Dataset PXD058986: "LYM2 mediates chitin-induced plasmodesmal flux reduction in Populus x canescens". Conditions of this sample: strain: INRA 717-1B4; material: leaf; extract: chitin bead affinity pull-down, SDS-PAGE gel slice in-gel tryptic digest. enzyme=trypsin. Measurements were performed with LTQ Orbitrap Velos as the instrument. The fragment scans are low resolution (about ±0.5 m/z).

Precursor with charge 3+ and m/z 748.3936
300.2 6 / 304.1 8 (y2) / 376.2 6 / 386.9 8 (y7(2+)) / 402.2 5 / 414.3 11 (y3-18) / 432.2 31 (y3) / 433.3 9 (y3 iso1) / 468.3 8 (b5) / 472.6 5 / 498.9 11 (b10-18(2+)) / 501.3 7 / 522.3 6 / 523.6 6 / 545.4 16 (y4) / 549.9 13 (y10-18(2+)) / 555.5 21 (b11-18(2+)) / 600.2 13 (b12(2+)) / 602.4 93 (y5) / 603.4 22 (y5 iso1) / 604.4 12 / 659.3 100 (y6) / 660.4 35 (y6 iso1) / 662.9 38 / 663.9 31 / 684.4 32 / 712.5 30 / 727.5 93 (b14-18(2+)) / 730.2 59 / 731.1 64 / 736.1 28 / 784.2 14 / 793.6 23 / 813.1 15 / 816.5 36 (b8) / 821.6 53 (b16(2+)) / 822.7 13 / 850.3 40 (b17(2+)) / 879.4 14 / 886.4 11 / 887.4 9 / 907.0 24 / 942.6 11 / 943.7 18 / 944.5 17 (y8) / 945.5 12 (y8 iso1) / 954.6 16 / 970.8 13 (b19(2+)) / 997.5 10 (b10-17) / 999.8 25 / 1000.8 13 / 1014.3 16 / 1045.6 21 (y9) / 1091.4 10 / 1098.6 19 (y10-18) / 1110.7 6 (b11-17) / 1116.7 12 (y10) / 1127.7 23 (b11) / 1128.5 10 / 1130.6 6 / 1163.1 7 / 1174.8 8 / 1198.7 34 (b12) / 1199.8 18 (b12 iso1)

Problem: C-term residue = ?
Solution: R = arginine.

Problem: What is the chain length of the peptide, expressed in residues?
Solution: Its length is 21 residues.

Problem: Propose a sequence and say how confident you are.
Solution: IPSAVGYQPTLATD[+57.0215]LGGLQER (0.90)

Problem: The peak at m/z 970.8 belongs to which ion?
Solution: m/z 970.8: b19(2+), the first 19 residues (IPSAVGYQPTLATDLGGLQ), charge 2+.

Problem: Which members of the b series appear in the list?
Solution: b5, b8, b11, b12, b16, b17 and b19.